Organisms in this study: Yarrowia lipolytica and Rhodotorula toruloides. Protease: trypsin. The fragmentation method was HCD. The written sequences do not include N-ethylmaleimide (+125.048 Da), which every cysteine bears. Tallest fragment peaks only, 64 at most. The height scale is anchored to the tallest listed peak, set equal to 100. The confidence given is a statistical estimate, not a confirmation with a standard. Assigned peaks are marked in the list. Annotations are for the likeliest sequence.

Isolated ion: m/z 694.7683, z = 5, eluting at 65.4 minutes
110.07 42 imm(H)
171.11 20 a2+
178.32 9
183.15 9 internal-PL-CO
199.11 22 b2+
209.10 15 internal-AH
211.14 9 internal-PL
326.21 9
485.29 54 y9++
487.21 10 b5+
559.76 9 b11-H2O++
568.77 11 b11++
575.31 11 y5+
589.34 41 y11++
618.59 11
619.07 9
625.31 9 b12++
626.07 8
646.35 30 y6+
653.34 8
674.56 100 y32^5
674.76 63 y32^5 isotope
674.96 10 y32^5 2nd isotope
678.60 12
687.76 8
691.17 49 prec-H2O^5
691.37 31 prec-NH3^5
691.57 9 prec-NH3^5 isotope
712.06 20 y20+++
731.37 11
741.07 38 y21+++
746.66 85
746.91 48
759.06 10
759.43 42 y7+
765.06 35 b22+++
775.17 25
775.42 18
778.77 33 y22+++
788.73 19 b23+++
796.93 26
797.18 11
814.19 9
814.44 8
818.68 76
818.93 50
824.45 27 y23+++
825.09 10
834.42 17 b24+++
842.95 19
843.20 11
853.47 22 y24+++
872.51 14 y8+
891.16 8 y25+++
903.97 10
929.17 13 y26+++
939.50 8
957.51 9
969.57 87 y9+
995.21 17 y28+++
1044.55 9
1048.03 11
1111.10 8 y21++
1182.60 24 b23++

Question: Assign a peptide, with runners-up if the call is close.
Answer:
- TPSSNPTNLSHLSPPRPLPSPDAHPLLASELAR 99%